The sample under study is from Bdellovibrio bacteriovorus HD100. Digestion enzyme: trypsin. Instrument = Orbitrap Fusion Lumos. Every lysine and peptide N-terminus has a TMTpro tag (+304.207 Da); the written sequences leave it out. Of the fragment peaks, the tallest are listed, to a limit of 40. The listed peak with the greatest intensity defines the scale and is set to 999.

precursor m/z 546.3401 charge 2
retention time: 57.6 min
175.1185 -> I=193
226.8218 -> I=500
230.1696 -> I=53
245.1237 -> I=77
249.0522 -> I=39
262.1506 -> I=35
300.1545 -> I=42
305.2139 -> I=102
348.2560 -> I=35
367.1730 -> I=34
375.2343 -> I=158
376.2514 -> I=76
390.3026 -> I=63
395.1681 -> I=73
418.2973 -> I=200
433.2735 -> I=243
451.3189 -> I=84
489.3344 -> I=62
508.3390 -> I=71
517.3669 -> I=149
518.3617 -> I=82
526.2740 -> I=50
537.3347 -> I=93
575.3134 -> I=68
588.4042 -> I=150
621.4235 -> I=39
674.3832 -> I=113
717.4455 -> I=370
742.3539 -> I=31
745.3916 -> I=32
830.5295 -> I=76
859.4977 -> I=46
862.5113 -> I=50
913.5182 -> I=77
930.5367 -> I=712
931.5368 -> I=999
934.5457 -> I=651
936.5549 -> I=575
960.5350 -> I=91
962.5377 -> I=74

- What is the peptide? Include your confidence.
  LVAEISR (0.99)

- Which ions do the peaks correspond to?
  y1+: 175.1185
y2+: 262.1506
y3+: 375.2343
y5+: 575.3134
y6+: 674.3832
b1+: 418.2973
b2+: 517.3669
b3+: 588.4042
b4+: 717.4455
b5+: 830.5295
y2-NH3+: 245.1237
a1+: 390.3026
p-H2O++: 537.3347
internal-VAE: 300.1545
cleaved tag: 305.2139

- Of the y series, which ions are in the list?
  y1, y2, y3, y5 and y6.

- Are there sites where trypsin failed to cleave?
  None present.

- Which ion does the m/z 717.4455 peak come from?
  m/z 717.4455 = b4+; the first 4 residues (LVAE), charge 1+.

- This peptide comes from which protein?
  Serine acetyltransferase (cysE, Q6MIN7), residues 55 to 61.